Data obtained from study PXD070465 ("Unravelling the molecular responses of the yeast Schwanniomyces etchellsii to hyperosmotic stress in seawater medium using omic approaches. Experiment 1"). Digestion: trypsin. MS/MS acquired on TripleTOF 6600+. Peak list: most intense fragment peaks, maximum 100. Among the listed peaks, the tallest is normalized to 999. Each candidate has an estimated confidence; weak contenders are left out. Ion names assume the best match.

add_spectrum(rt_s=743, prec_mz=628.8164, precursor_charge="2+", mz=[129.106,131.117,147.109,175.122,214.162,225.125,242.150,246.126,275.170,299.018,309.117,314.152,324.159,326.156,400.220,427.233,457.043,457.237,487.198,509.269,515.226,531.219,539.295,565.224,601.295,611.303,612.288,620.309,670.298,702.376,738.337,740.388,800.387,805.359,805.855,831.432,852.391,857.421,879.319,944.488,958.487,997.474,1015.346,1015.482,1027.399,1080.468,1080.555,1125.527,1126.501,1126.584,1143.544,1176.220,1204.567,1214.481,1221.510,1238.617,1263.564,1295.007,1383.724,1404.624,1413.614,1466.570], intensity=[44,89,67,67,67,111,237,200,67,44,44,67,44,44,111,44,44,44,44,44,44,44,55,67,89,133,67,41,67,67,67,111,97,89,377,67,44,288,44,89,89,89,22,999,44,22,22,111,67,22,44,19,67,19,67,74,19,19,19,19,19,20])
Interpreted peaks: 275.170 y2 +QK | 509.269 y4 +YA | 800.387 y7 +GFS | 857.421 y8 +G | 1015.482 y10 +GT | 1143.544 y11 +Q | 242.150 b2 +IQ | 400.220 b4 +GT | 457.237 b5 +G | 997.474 y10-18 | 1125.527 y11-18 | 1126.501 y11-17 | 225.125 b2-17 | 620.309 parent-17(2+)
Suggested sequence: IQGTGGFSYAQK
Chance of being right: 0.99
Chemical formula: C56H85N15O18
Monoisotopic mass: 1255.6197 Da
Error: -1.2 ppm
Share of listed intensity explained: 44%
Bond coverage: 6 of 11
Precursor neutral mass: 1255.618 Da